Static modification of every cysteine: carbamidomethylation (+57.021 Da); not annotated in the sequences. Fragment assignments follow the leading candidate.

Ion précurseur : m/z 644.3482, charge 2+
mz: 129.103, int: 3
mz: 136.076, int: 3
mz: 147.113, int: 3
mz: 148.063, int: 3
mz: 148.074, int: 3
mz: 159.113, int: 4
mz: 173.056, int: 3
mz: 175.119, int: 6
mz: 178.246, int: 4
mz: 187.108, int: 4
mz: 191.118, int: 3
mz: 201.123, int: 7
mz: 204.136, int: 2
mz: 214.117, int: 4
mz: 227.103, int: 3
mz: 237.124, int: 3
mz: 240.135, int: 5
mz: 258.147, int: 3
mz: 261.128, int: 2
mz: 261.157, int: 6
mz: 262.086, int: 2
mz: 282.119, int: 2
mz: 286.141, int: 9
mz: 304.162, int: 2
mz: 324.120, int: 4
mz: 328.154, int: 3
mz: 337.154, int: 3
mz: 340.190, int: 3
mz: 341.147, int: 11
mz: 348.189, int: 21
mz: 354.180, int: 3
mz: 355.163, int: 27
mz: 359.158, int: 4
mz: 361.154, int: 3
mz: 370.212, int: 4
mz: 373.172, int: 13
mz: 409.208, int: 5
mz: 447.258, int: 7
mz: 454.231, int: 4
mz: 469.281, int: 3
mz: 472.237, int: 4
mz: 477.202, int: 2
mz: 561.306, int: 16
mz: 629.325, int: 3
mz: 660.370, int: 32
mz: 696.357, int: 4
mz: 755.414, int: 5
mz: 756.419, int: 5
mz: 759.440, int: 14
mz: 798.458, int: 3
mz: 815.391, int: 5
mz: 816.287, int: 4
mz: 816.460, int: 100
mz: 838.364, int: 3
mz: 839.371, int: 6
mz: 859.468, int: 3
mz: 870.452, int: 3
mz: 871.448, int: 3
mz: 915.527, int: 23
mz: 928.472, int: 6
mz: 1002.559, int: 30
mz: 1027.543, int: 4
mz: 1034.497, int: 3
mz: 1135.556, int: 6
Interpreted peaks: y1 +K 147.11 | y2 +G 204.14 | y3 +G 261.16 | y4 +S 348.19 | y5 +V 447.26 | y6 +N 561.31 | y7 +V 660.37 | y8 +V 759.44 | y9 +G 816.46 | y10 +V 915.53 | y11 +S 1002.56 | b2 +GD 173.06 | b3 +I 286.14 | b4 +S 373.17 | b5 +V 472.24 | b11 1027.54 | y1-H2O 129.10 | y2-NH3 187.11 | y9-H2O 798.46 | b4-H2O 355.16 | b5-H2O 454.23 | a3 258.15 | internal IS 201.12 | internal VN 214.12 | internal GVVN 370.21
Candidate: GDISVGVVNVSGGK
Reliability: high
Close rivals: none found
PTMs: none
Elemental formula: C54H94N16O20
Protein: Nematode Specific Peptide family (nsph-3.1, Q9XW38)
Location: 305-318
Taxon: Caenorhabditis elegans
Residues the ladder does not order: G1-D2

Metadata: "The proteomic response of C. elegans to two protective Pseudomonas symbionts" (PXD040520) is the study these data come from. Species sampled: Caenorhabditis elegans. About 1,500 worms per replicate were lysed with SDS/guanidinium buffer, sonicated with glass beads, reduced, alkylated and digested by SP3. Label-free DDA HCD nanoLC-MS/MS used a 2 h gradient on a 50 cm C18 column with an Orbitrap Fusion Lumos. Sample conditions: material: whole body; genotype: wild type; treatment: Pseudomonas lurida MYb11; time: 12 h post L4 (young adult); medium: peptone-free medium plates. Digestion protease: trypsin. Which instrument and fragmentation? Orbitrap Fusion Lumos and HCD.